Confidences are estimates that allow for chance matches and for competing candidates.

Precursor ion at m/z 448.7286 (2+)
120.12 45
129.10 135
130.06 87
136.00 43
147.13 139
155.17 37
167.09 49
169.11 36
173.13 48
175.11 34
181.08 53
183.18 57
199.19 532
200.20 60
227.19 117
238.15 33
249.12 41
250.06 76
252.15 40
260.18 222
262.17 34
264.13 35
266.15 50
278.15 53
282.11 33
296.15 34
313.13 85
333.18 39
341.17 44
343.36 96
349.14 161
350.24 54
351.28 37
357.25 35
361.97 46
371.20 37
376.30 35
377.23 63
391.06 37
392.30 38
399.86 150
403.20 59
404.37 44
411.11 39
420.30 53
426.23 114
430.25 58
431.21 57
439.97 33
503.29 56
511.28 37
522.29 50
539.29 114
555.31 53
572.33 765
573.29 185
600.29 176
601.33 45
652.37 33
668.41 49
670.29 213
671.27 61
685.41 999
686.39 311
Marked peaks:
y1-H2O+: 129.10
y1+: 147.13
y2+: 260.18
y7-H3PO4++: 343.36
parent-H3PO4++: 399.86
b5-H3PO4+: 426.23
y4+: 430.25
b6-H3PO4+: 539.29
b7-H3PO4+: 652.37
y6+: 668.41
y7-H3PO4+: 685.41
y7-H3PO4+ 13C: 686.39
Putative peptide: LDGT[+79.9663]GIIK, probability 0.99
Mods: phosphorylation on T4 | Precursor error: +1.2 ppm | Share of listed intensity explained: 36% | Backbone bonds with an ion: 4 of 7 | Precursor neutral mass: 895.443 Da | Residues whose order the peaks leave open: L1-D2, G3-T4, G5-I6

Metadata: The sample comes from Homo sapiens. MS used: Orbitrap Fusion Lumos. Fragments were measured at unit resolution, so match them within 0.5 m/z.